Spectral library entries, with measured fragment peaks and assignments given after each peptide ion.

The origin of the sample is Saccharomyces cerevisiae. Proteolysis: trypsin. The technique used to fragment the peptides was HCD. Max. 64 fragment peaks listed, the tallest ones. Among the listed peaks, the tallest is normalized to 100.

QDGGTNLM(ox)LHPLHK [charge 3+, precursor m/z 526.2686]
  101.072: 39 <a1>
  102.055: 14
  102.092: 61
  110.072: 100 <H immonium>
  129.067: 12
  129.103: 86 <y1-H2O>
  130.087: 42 <y1-NH3>
  131.119: 33
  136.077: 10
  147.113: 71 <y1>
  155.083: 9
  156.078: 10
  181.061: 25
  184.171: 16
  198.088: 22
  199.073: 15
  200.141: 20
  216.099: 23 <a2>
  216.137: 14
  225.125: 10
  227.067: 38 <b2-NH3>
  234.147: 56
  240.100: 12
  242.151: 21
  244.094: 10 <b2>
  251.152: 16
  266.163: 16 <y2-H2O>
  284.090: 10 <b3-NH3>
  284.173: 29 <y2>
  295.105: 15
  347.232: 14
  366.217: 10
  375.769: 44
  460.319: 9
  476.310: 30
  482.257: 10
  494.310: 61 <y4>
  502.792: 9 <y8++>
  555.220: 20 <b6-H2O>
  559.812: 9 <y9++>
  585.378: 9
  603.824: 10
  613.360: 16
  626.299: 10
  631.370: 13 <y5>
  649.848: 9
  658.844: 34 <y12-NH3++>
  659.340: 41 <y12-NH3++ iso1>
  667.856: 11
  668.321: 11
  669.303: 10
  712.366: 10
  714.366: 12
  722.880: 21
  723.369: 48
  725.364: 19
  744.462: 15 <y6>
  815.339: 9 <b8-H2O>
  827.499: 13
  868.559: 34
  891.487: 9 <y7>
  976.549: 9
  1105.598: 12
  1206.648: 10
Certainty: 0.99

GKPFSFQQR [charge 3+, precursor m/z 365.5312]
  101.071: 10 <Q immonium>
  110.072: 33
  112.088: 5 <R-NH3 immonium>
  115.087: 13
  119.050: 7
  120.081: 100 <F immonium>
  129.103: 75
  130.087: 22
  136.076: 90
  138.067: 5
  147.045: 4
  147.113: 29
  157.134: 4
  166.062: 10
  169.098: 6 <b2-NH3>
  169.134: 5
  175.120: 16 <y1>
  186.124: 13 <b2>
  192.622: 20
  197.130: 4
  201.630: 5
  207.116: 7 <b4-NH3++>
  209.105: 6
  217.135: 21
  227.115: 41
  228.664: 5
  235.121: 21
  244.142: 23
  245.127: 11
  246.182: 7
  251.151: 5
  260.198: 7
  266.125: 6
  273.137: 6
  284.104: 6
  286.150: 9 <y2-NH3>
  301.131: 20
  303.179: 24 <y2>
  314.151: 5 <internal PFS-H2O>
  330.732: 6
  332.162: 9 <internal PFS>
  379.258: 7
  384.238: 19
  386.710: 19
  412.232: 45 <b4-H2O>
  413.230: 17 <y3-H2O>
  414.211: 30 <y3-NH3>
  415.220: 8
  417.785: 11
  429.190: 5
  431.238: 40 <y3>
  456.321: 10
  466.310: 10
  468.246: 7
  507.296: 8
  527.240: 4
  578.307: 9 <y4>
  584.414: 4
  618.333: 7
  635.352: 13
  665.338: 9 <y5>
  697.501: 7
  772.418: 7
  812.408: 6 <y6>
Certainty: 0.99

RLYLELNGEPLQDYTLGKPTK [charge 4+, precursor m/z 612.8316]
  101.072: 11 <Q immonium>
  102.055: 17 <E immonium>
  120.081: 16
  129.102: 10 <y1-H2O>
  130.087: 8 <y1-NH3>
  136.076: 13 <Y immonium>
  143.118: 6
  147.114: 9 <y1>
  183.150: 12
  185.092: 10
  187.145: 100
  203.104: 7
  215.140: 61 <y6+++>
  233.167: 9
  235.109: 9
  284.163: 9
  302.099: 7
  328.224: 8
  345.214: 12 <y3>
  348.194: 6
  355.073: 6
  356.071: 11
  357.070: 15
  358.071: 16
  433.257: 9 <b3>
  447.279: 6
  546.344: 17 <b4>
  573.341: 10
  575.813: 6 <y10++>
  591.306: 7
  616.305: 25
  633.362: 7
  647.391: 6 <a5>
  654.304: 6
  672.372: 7 <y12-NH3++>
  675.385: 41 <b5>
  680.884: 19 <y12++>
  687.428: 6
  690.380: 26
  730.354: 18
  741.323: 6
  749.374: 18
  750.373: 26
  788.473: 6 <b6>
  789.455: 13
  794.476: 7
  795.473: 9
  824.400: 15
  833.497: 7
  834.496: 12
  843.441: 10
  844.435: 8 <b14-NH3++>
  893.557: 6
  896.435: 15
  897.442: 37
  925.453: 17
  942.512: 6 <b8-NH3>
  943.512: 7 <b8-NH3 iso1>
  1009.525: 10
  1010.530: 41
  1022.562: 7 <y9>
  1024.521: 11
  1057.574: 6
  1150.617: 6 <y10>
Certainty: 0.90

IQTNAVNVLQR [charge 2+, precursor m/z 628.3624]
  101.071: 4 <Q immonium>
  110.072: 1
  112.735: 3
  129.103: 2
  131.118: 29
  158.093: 2 <y1-NH3>
  159.093: 3
  170.061: 2
  175.120: 12 <y1>
  208.098: 6
  212.105: 2 <internal QT-H2O>
  214.157: 2 <a2>
  216.099: 4 <internal TN>
  225.125: 13 <b2-NH3>
  230.113: 4 <internal QT>
  242.151: 29 <b2>
  286.153: 3 <y2-NH3>
  287.136: 5 <internal TNA>
  303.179: 6 <y2>
  309.121: 2
  325.189: 2 <b3-H2O>
  327.132: 4
  341.183: 2
  343.199: 3 <b3>
  344.158: 2 <internal QTN>
  370.176: 2
  380.160: 2
  386.204: 1 <internal TNAV>
  397.186: 2
  398.169: 6
  399.238: 2 <y3-NH3>
  411.236: 2
  415.195: 2 <internal QTNA>
  416.264: 11 <y3>
  452.217: 2
  493.242: 2
  515.334: 7 <y4>
  528.282: 3 <b5>
  553.808: 5
  554.308: 7
  554.800: 2
  557.331: 2
  562.815: 10 <y10-H2O++>
  599.326: 2
  610.853: 2
  612.352: 5 <y5-NH3>
  640.351: 2
  728.444: 28 <y6>
  739.416: 2
  799.482: 20 <y7>
  896.506: 3 <y8-NH3>
  913.525: 28 <y8>
  943.495: 1
  970.551: 4
  996.568: 2 <y9-H2O>
  997.548: 7 <y9-NH3>
  1014.573: 100 <y9>
  1015.850: 1
  1024.566: 1
  1025.548: 1
  1108.596: 2
  1125.603: 10 <y10-NH3>
  1142.648: 4
  1153.619: 2
Certainty: 0.99

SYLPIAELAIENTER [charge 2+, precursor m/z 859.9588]
  101.072: 13
  102.056: 5 <E immonium>
  110.072: 7
  120.081: 4
  129.103: 7
  136.077: 12 <Y immonium>
  147.114: 4
  175.120: 12 <y1>
  183.150: 61 <internal LP-CO>
  211.145: 45 <internal LP>
  211.168: 4
  212.103: 5
  223.109: 51 <a2>
  226.084: 4
  251.104: 47 <b2>
  260.143: 3
  282.182: 18 <internal PIA>
  292.133: 4
  314.173: 4 <internal IAE>
  324.230: 10 <internal LPI>
  346.178: 4 <b3-H2O>
  354.143: 4
  364.188: 8 <b3>
  383.231: 4
  411.228: 18 <internal PIAE>
  426.239: 4
  519.257: 12 <y4>
  520.280: 4
  524.313: 8 <internal PIAEL>
  595.341: 9
  648.298: 22 <y5>
  674.385: 20
  678.368: 12 <y12++>
  691.364: 4
  697.796: 4
  719.876: 4
  720.379: 7
  761.381: 29 <y6>
  789.411: 15
  801.401: 4
  801.912: 5
  802.408: 6
  832.418: 55 <y7>
  833.431: 5
  857.952: 6
  865.543: 6
  902.501: 9
  945.507: 39 <y8>
  956.481: 4
  1021.594: 5
  1074.550: 38 <y9>
  1079.613: 5
  1096.582: 9
  1097.583: 9
  1128.546: 4 <y10-NH3>
  1145.585: 77 <y10>
  1179.703: 4
  1211.603: 8
  1258.677: 14 <y11>
  1338.689: 6 <y12-NH3>
  1355.723: 100 <y12>
  1367.688: 6
  1439.766: 5
  1468.812: 4 <y13>
Certainty: 0.99